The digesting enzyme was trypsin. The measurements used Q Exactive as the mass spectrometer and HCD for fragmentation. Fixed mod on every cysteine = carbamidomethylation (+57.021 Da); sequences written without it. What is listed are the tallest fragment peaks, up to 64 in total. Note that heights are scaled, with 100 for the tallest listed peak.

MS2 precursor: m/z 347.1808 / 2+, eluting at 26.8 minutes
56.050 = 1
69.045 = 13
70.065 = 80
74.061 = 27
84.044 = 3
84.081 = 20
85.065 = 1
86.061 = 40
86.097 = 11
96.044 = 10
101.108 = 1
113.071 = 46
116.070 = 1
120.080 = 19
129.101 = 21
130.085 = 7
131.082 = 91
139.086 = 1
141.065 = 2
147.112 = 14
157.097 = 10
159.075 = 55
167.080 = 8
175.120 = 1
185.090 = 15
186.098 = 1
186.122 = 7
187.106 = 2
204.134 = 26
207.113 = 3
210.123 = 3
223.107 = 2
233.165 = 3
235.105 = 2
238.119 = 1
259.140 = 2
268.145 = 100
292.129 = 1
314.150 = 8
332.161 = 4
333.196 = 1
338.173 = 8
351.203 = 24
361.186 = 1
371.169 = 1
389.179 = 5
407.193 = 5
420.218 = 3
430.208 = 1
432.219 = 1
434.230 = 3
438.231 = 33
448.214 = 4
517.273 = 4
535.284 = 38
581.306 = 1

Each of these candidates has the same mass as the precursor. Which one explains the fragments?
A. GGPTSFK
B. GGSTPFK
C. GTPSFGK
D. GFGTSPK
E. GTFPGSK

C, namely GTPSFGK. Matched b and y ions per candidate: 1 for A, 1 for B, 7 for C, 1 for D and 4 for E.

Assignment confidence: 0.99
Labelled peaks:
70.065: imm. P
74.061: imm. T
84.081: imm. K-NH3
101.108: imm. K
120.080: imm. F
129.101: y1-H2O
130.085: y1-NH3
131.082: a2
141.065: b2-H2O
147.112: y1
157.097: int. PS-CO
159.075: b2
167.080: int. PS-H2O
185.090: int. PS
186.122: y2-H2O
187.106: y2-NH3
204.134: y2
207.113: int. SF-CO
235.105: int. SF
238.119: b3-H2O
259.140: y5-H2O²⁺
268.145: y5²⁺
292.129: int. SFG
314.150: int. PSF-H2O
332.161: int. PSF
338.173: p-H2O²⁺
351.203: y3
389.179: int. PSFG
420.218: y4-H2O
438.231: y4
517.273: y5-H2O
535.284: y5